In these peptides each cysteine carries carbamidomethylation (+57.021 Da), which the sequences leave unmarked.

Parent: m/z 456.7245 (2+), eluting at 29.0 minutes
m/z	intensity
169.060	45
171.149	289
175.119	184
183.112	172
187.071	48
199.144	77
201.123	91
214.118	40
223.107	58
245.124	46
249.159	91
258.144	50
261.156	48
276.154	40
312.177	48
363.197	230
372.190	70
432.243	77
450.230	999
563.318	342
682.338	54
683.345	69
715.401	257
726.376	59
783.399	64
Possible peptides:
1. EGYISTSR	confident
Monoisotopic mass: 911.4349 Da
Share of listed intensity explained: 64%
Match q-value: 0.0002
Precursor neutral mass: 911.434 Da
Matched peaks:
169.06	b(2)-H2O
175.12	y(1)
183.11	int. IS-H2O
187.07	b(2)
201.12	int. IS
245.12	y(2)-NH3
363.20	y(3)
450.23	y(4)
563.32	y(5)
726.38	y(6)
783.40	y(7)

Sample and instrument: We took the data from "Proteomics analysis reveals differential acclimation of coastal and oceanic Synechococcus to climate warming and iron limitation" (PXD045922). Conditions of this sample: organism: Synechococcus sp; material: cells; medium: Aquil synthetic seawater. The digestion used trypsin. Spectra from Q Exactive.